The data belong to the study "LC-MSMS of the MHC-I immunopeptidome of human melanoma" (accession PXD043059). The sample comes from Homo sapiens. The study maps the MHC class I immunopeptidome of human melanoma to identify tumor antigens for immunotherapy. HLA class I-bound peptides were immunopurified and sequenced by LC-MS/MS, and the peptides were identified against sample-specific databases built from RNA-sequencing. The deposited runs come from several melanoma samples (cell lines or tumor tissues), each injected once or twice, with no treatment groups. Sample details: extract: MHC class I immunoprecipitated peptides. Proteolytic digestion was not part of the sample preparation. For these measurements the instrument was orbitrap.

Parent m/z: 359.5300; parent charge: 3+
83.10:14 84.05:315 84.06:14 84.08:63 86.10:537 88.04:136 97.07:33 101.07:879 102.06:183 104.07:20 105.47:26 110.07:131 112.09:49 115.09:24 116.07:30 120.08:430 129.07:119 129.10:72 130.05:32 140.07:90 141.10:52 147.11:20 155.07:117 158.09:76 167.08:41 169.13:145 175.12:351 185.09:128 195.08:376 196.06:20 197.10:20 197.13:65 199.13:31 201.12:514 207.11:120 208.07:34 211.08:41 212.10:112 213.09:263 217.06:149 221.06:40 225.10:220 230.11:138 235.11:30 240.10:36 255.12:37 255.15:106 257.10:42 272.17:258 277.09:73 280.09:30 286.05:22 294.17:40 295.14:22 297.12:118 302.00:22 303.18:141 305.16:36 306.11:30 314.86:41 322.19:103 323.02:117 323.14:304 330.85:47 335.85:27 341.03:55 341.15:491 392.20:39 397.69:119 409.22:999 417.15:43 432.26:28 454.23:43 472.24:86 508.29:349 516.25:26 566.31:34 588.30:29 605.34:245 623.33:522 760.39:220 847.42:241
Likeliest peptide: ETQLPVSFR, very high, 99%
Monoisotopic mass: 1075.5662 Da; Mass error: +1.8 ppm; Matched intensity: 49%; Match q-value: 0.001; From protein: U5 small nuclear ribonucleoprotein 200 kDa helicase (SNRNP200, O75643); Residues: 1279-1287; Organism: Homo sapiens; Observed mass: 1075.568 Da; Stretches of unproven order: E1-L4
Fragment assignments:
| m/z | ion |
|---|---|
| 84.05 | imm(E-H2O) |
| 86.10 | imm(L/I) |
| 101.07 | imm(Q) |
| 102.06 | a1 |
| 112.09 | imm(R-NH3) |
| 120.08 | imm(F) |
| 158.09 | y1-NH3 |
| 175.12 | y1 |
| 213.09 | b2-H2O |
| 294.17 | y5-H2O++ |
| 303.18 | y5++ |
| 305.16 | y2-NH3 |
| 322.19 | y2 |
| 341.15 | b3-H2O |
| 392.20 | y3-NH3 |
| 409.22 | y3 |
| 454.23 | b4-H2O |
| 472.24 | b4 |
| 508.29 | y4 |
| 605.34 | y5 |